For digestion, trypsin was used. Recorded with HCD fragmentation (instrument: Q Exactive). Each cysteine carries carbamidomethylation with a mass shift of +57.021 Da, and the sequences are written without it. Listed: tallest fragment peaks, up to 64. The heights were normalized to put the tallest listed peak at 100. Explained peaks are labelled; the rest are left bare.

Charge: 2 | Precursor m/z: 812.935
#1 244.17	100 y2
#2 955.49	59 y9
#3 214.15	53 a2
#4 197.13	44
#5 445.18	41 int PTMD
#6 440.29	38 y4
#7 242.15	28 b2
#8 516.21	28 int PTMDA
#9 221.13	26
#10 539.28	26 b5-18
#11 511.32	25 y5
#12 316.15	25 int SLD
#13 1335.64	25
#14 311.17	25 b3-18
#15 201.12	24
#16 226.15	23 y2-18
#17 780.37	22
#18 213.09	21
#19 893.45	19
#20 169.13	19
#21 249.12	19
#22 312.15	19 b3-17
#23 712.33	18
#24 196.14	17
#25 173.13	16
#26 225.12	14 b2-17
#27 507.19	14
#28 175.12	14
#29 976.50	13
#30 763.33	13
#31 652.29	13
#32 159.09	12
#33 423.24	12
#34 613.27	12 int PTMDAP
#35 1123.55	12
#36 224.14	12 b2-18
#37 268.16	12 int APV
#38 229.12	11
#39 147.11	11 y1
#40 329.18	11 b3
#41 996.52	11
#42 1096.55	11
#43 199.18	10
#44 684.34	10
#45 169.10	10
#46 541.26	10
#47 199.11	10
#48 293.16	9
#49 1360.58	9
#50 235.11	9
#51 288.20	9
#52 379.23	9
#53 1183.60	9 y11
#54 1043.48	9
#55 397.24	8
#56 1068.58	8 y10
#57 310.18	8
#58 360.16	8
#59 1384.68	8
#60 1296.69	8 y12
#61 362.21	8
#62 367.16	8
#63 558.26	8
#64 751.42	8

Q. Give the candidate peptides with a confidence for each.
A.
- QLSLDLPTMDAPVPK (99%)

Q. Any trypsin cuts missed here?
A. No site was missed.

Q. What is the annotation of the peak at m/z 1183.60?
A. The peak at m/z 1183.60 is y11: the last 11 residues (DLPTMDAPVPK), charge 1+.

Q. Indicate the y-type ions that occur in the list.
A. y1, y2, y4, y5, y9, y10, y11 and y12.

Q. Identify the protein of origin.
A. Cysteine and histidine-rich domain-containing protein (MMYC01_202853, A0A175W909), residues 246 to 260.